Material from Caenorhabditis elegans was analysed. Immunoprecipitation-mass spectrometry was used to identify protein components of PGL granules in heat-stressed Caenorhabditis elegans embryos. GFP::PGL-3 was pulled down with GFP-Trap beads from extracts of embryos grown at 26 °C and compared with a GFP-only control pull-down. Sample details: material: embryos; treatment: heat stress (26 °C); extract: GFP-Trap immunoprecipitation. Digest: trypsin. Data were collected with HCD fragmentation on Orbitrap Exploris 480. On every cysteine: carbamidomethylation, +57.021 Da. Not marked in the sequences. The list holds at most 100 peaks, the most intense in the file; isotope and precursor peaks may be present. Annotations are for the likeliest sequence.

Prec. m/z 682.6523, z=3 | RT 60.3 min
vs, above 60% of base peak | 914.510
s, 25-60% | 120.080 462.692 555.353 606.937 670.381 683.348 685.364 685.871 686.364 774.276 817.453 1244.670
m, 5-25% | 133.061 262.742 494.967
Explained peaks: 555.35 is y5; 670.38 is y6 +D; 817.45 is y7 +F; 914.51 is y8 +P; 685.36 is y12^2; 774.28 is b7; 120.08 is imm(F); 685.87 is y12^2 M+1
Possible identities: {"DCTGDQPPFNPFDVALPR": 0.90}
Modifications: only the fixed ones
Mass error: +1.9 ppm
Matched intensity: 59%
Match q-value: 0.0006
Protein: WD_REPEATS_REGION domain-containing protein (sec-31, G5EFY6)
Neutral mass: 2044.935 Da
Residues the ladder does not order: D1-Q6, P8-N10, V14-R18